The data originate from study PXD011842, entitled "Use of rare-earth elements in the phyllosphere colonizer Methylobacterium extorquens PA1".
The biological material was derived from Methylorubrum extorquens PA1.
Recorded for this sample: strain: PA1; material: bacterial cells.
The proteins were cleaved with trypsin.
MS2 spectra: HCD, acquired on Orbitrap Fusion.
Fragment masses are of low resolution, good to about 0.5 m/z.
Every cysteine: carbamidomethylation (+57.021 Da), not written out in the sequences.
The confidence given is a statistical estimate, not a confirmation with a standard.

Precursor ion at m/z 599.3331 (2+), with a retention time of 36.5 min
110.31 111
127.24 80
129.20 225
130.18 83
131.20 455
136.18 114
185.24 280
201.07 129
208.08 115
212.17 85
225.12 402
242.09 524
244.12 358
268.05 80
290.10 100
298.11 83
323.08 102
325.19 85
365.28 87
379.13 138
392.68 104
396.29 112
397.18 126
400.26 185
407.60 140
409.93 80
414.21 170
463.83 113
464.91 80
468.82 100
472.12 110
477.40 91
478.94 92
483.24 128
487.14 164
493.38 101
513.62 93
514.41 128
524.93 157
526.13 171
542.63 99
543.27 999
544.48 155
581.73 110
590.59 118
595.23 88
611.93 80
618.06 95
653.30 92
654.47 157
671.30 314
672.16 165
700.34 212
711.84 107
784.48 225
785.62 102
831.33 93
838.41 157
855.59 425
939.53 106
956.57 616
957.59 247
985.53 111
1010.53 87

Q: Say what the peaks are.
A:
ion	m/z
y2 +DR	290.10
y5 +PGV	543.27
y6 +Q	671.30
y7 +L	784.48
y7²⁺	392.68
y8 +A	855.59
y9 +T	956.57
y9²⁺	478.94
b2 +LQ	242.09
b4 +TA	414.21
y6-H2O	653.30
y8-NH3	838.41
b2-NH3	225.12
b3-H2O	325.19
b4-H2O	396.29
b4-NH3	397.18
precursor-H2O²⁺	590.59
y6 iso1	672.16
y7 iso1	785.62
y9 iso1	957.59

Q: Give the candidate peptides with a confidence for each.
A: LQTALQPGVDR
Probability correct: 99%

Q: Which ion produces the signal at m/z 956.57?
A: Assignment for m/z 956.57: y9, i.e. the last 9 residues (TALQPGVDR), charge 1+.